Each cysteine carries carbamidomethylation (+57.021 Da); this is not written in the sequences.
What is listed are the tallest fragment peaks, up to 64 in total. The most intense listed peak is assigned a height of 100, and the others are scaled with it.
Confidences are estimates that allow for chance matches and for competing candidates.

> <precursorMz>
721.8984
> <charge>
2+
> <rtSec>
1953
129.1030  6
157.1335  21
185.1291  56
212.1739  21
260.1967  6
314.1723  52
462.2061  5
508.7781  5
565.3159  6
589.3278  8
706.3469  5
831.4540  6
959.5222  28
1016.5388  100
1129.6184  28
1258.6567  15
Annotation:
ion	m/z
y1-H2O+	129.1030
a2+	157.1335
b2+	185.1291
b3+	314.1723
y10++	508.7781
y11++	565.3159
y5+	589.3278
y7+	831.4540
y9+	959.5222
y10+	1016.5388
y11+	1129.6184
y12+	1258.6567
ID: LAELGGAEINEAKK
Conf.: 0.90
PTMs: none
Molecular formula: C62H107N17O22
Theoretical neutral mass: 1441.7777 Da
Precursor error: +3.2 ppm
Share of listed intensity explained: 90%
Backbone bonds with an ion: 6 of 13
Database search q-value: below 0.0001
From protein: Tyrosine--tRNA ligase (tyrS, Q57DI5)
Residues: 287-300
Neutral mass: 1441.782 Da

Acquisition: The material is from Brucella abortus. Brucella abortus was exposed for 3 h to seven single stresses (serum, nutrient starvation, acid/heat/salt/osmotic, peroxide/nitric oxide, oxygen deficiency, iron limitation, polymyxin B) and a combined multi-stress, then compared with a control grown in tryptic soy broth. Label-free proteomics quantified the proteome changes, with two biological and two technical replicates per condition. Sample details: strain: 104-M; material: cells. Digest: trypsin. Tandem mass spectra were obtained on Q Exactive.